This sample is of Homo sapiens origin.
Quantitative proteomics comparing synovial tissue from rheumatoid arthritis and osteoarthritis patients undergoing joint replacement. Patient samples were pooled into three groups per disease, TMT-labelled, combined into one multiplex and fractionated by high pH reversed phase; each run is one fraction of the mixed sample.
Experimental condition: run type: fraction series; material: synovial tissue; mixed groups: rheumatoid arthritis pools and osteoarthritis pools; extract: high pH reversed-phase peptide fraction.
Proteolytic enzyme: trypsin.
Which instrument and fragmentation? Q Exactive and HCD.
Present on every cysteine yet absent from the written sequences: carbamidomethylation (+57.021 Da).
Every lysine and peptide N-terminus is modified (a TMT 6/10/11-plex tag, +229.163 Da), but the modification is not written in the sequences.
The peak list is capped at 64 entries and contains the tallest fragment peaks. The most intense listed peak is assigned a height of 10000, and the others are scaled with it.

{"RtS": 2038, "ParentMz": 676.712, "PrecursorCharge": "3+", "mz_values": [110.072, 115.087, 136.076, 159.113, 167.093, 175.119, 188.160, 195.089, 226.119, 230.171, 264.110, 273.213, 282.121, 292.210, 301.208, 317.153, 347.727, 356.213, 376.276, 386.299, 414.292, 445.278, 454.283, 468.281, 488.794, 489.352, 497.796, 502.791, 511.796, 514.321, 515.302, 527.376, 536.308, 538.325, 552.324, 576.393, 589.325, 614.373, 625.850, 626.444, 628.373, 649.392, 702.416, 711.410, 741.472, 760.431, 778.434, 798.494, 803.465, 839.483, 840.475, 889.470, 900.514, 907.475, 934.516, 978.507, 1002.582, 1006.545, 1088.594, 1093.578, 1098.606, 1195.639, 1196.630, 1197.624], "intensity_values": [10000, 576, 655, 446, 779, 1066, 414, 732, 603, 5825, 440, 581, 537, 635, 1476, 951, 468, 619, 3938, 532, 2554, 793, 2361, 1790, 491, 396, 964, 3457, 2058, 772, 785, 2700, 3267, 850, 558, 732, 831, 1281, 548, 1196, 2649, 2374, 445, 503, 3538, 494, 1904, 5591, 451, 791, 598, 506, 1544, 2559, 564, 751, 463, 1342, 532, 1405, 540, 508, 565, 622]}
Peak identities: y1 (376.276); y2 (536.308); y3 (649.392); y4 (778.434); y5 (907.475); y6 (1006.545); y7 (1093.578); b1 (301.208); b2 (414.292); b3 (527.376); b4 (626.444); b5 (741.472); b6 (798.494); b7²⁺ (468.281); b8²⁺ (511.796); b10²⁺ (625.850); y4-H2O (760.431); y5-H2O (889.470); b8-H2O²⁺ (502.791); b9-H2O²⁺ (552.324); a1 (273.213); a2 (386.299); int. GH-CO (167.093); int. GH (195.089); int. GHS-H2O (264.110); int. GHS (282.121); Imm-H (110.072); intact tag (230.171)
Peptide call: AIIVDGHSVEELCK (confidence 0.99)
PTMs: only the fixed ones
Intensity explained: 69%
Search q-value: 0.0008
Protein: Transketolase (TKT, P29401)
Position in protein: 213-226
Observed mass: 2027.114 Da
Specificity: one end was not made by the enzyme
Stretches of unproven order: none